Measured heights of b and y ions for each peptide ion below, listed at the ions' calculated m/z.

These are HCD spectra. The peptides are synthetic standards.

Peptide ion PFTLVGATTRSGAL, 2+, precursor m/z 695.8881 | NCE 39
132.102	2	y1
203.139	1	y2
245.128	87	b2
260.160	1	y3
346.176	95	b3
459.260	14	b4
503.294	5	y5
558.329	1	b5
604.341	7	y6
615.350	1	b6
705.389	11	y7
776.426	14	y8
787.435	1	b8
833.448	100	y9
888.483	3	b9
932.516	58	y10
1045.600	21	y11
1146.648	30	y12
1293.716	8	y13

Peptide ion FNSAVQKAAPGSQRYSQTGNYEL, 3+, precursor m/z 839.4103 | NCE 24
132.102	16	y1
261.145	15	y2
262.119	22	b2
424.208	14	y3
800.374	15	y14 2+
846.926	13	b16 2+
910.956	39	b17 2+
917.484	32	b9
961.479	16	b18 2+
989.990	23	b19 2+
1047.012	100	b20 2+
1049.022	16	y19 2+
1128.543	69	b21 2+
1193.065	25	b22 2+

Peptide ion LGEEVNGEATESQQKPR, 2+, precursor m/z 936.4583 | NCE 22
272.172	100	y2
400.267	22	y3
656.384	22	y5
672.829	26	y12 2+
722.363	45	y13 2+
743.416	41	y6
828.373	44	b8
851.406	24	y15 2+
872.458	28	y7
973.506	55	y8
1044.543	64	y9
1230.607	55	y11
1344.650	81	y12
1600.745	34	b15